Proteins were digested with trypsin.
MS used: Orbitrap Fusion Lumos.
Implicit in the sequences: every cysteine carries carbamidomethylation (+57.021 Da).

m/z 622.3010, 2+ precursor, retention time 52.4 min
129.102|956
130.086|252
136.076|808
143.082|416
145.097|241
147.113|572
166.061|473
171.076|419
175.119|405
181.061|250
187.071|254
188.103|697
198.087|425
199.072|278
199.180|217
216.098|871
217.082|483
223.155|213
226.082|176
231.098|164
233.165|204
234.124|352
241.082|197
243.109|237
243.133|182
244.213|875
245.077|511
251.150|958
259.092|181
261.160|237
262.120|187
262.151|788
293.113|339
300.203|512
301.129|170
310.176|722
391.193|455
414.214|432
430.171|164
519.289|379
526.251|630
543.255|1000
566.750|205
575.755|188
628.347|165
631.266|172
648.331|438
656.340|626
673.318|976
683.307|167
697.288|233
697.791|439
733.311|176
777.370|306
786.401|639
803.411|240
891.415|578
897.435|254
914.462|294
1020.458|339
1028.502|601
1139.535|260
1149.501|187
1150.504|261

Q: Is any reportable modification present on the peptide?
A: Negative.

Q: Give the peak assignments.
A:
129.102,y_1-H2O
130.086,y_1-NH3
136.076,Imm-Y
147.113,y_1
188.103,a_2
198.087,b_2-H2O
199.072,b_2-NH3
216.098,b_2
310.176,y_2
526.251,y_4
673.318,y_5
786.401,y_6
897.435,y_7-NH3
914.462,y_7
1028.502,y_8

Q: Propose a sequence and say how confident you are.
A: NTNQLFSEYK (confidence 99%)
Further peaks fit a co-eluting peptide: IHYEIFNTADEEENEEKESR [z=4] - y_1 175.119, b_2 251.150, y_2 262.151, y_3 391.193, b_3 414.214, y_4 519.289, b_4 543.255, y_5 648.331, b_5 656.340, y_6 777.370, b_6 803.411, y_7 891.415, y_8 1020.458, y_9 1149.501